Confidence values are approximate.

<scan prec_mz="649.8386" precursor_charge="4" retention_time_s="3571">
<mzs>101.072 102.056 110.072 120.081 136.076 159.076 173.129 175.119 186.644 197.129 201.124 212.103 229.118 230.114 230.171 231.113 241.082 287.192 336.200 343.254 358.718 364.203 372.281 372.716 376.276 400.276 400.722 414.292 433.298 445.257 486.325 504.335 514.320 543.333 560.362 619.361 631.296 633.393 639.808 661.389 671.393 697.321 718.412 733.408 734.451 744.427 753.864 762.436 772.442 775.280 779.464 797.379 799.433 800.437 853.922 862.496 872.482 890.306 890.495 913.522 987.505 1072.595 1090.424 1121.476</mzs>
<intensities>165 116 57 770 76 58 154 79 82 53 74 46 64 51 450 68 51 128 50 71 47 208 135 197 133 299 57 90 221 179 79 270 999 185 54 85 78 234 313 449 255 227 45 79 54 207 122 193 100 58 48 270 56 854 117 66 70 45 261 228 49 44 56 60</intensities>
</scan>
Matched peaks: 376.276 [y1], 433.298 [y2], 504.335 [y3], 619.361 [y4], 733.408 [y5], 445.257 [y6++], 639.808 [y9++], 697.321 [y10++], 753.864 [y11++], 797.379 [y12++], 853.922 [y13++], 287.192 [b1], 400.276 [b2], 514.320 [b3], 661.389 [b4], 762.436 [b5], 890.495 [b6], 987.505 [y7-NH3], 631.296 [y9-NH3++], 744.427 [b5-H2O], 872.482 [b6-H2O], 1072.595 [b8-H2O], 372.281 [a2], 486.325 [a3], 633.393 [a4], 862.496 [a6], 173.129 [internal-LS-CO], 201.124 [internal-LS], 212.103 [internal-TQ-H2O], 229.118 [internal-ID], 230.114 [internal-TQ], 101.072 [imm(Q)], 120.081 [imm(F)], 230.171 [cleaved tag]
Peptide call: (tmt)-GINFTQLSIDNC(cam)DRNDAGK(tmt)
Estimated probability: 99%
Formula: C103[13C]8H180N30[15N]2O37S
Monoisotopic mass: 2595.3117 Da
Error: +5.2 ppm
Bonds covered: 16 of 18
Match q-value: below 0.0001
Protein: Titin (Ttn, A2ASS6)
Residues: 25863-25881
Neutral mass: 2595.325 Da

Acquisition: Source organism: Mus musculus. Enzyme: trypsin. Data were collected on Q Exactive HF.